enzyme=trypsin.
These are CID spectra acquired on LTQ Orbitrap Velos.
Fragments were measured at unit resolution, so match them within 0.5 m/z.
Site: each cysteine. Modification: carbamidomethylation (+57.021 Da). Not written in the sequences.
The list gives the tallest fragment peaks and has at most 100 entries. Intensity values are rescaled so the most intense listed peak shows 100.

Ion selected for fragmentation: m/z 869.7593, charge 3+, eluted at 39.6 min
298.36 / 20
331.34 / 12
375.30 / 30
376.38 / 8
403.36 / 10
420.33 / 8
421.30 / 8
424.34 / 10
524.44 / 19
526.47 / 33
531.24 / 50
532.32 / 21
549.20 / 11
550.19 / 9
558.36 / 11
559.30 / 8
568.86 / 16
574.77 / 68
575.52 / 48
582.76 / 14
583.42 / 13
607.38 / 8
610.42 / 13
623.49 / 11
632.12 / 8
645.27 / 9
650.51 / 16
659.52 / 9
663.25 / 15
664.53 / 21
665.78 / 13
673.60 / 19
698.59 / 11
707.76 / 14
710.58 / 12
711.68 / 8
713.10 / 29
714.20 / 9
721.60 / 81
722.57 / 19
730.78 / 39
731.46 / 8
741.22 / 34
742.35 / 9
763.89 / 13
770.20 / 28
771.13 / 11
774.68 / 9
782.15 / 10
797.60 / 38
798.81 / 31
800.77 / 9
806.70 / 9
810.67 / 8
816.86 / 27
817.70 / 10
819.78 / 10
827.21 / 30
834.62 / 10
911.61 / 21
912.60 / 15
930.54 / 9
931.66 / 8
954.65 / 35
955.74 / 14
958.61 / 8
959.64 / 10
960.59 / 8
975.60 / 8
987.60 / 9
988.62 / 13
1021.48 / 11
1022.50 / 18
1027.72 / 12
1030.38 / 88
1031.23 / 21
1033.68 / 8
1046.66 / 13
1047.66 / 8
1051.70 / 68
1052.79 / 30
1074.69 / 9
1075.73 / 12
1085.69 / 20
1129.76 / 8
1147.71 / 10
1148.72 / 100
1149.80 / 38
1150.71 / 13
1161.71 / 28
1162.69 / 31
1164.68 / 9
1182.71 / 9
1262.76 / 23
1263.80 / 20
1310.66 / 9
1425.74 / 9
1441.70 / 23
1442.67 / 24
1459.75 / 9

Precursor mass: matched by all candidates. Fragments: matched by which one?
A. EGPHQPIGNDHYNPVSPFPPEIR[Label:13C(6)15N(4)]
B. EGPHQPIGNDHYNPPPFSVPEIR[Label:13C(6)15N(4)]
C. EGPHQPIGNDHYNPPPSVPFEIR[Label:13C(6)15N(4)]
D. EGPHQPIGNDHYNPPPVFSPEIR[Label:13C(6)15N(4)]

Result: B, EGPHQPIGNDHYNPPPFSVPEIR[Label:13C(6)15N(4)].

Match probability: 99%
Fragment annotation: y2 at 298.36 | y4 at 524.44 | y9²⁺ at 526.47 | b5-H2O at 531.24 | y5 at 623.49 | y11²⁺ at 632.12 | b12-H2O²⁺ at 664.53 | b12²⁺ at 673.60 | y6 at 710.58 | y6 iso1 at 711.68 | b13-H2O²⁺ at 721.60 | b13²⁺ at 730.78 | a7 at 731.46 | y13²⁺ at 782.15 | b9 at 930.54 | y8 at 954.65 | y8 iso1 at 955.74 | y18²⁺ at 1030.38 | y9-H2O or b19-H2O²⁺ at 1033.68 | y9 at 1051.70 | y9 iso1 at 1052.79 | y10 at 1148.72 | y10 iso1 at 1149.80 | y20²⁺ at 1162.69 | b11 at 1182.71 | y11 at 1262.76 | y11 iso1 at 1263.80 | b13-H2O at 1441.70 | b13 at 1459.75